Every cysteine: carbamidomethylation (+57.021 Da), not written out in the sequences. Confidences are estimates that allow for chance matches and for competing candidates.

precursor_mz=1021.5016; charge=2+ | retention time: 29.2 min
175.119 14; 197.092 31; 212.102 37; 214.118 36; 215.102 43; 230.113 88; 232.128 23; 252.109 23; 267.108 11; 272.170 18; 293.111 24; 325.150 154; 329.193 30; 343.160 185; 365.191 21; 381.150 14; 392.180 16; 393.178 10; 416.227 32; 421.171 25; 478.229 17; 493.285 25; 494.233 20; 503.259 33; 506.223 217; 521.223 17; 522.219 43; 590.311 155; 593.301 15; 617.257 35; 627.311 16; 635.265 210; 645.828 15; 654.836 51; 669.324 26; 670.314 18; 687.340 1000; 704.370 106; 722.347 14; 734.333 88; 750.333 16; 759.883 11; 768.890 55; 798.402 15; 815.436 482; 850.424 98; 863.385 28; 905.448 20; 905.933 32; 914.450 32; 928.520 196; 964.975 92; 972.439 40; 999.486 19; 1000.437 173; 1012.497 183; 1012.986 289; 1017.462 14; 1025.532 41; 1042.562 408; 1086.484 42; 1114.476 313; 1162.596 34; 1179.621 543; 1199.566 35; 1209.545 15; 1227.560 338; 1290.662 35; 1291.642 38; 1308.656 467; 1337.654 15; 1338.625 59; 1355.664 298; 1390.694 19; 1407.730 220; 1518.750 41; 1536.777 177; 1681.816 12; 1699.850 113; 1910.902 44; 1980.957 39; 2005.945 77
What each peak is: 175.12: y1, 272.17: y2, 329.19: y3, 416.23: y4, 503.26: y5, 687.34: y7, 815.44: y8, 928.52: y9, 1042.56: y10, 1179.62: y11, 590.31: y11++, 1308.66: y12, 654.84: y12++, 1407.73: y13, 704.37: y13++, 1536.78: y14, 768.89: y14++, 1699.85: y15, 850.42: y15++, 914.45: y16++, 964.98: y17++, 215.10: b2, 343.16: b3, 506.22: b4, 635.27: b5, 734.33: b6, 1000.44: b8, 1114.48: b9, 1227.56: b10, 1355.66: b11, 669.32: y7-H2O, 670.31: y7-NH3, 798.40: y8-NH3, 1025.53: y10-NH3, 1162.60: y11-NH3, 1290.66: y12-H2O, 1291.64: y12-NH3, 645.83: y12-H2O++, 1390.69: y13-NH3, 1518.75: y14-H2O, 759.88: y14-H2O++, 1681.82: y15-H2O, 905.45: y16-H2O++, 905.93: y16-NH3++, 197.09: b2-H2O, 325.15: b3-H2O, 617.26: b5-H2O, 1209.55: b10-H2O, 1337.65: b11-H2O, 1338.63: b11-NH3, 478.23: a4, 972.44: a8, 1086.48: a9, 1199.57: a10, 1012.50: precursor-H2O++, 1012.99: precursor-NH3++, 212.10: int. TQ-H2O, 230.11: int. TQ, 252.11: int. HN, 267.11: int. EH, 293.11: int. YE, 365.19: int. HNI, 381.15: int. EHN, 392.18: int. YEV, 393.18: int. TQY, 421.17: int. QYE, 493.29: int. HNIK, 494.23: int. EHNI, 521.22: int. YEVE, 522.22: int. TQYE
Interpretation: [+42.0106]-ATQYEVEHNIKPSSSGPR - 99%
Modified residues: acetylation on the N-terminus; Calculated monoisotopic mass: 2040.9865 Da; Share of listed intensity explained: 96%; Cleavages seen: 16 of 17; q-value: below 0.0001

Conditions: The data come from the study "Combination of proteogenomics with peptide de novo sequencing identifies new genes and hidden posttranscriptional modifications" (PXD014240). Taxonomy: Sordaria macrospora. Proteins were subjected to digestion with trypsin.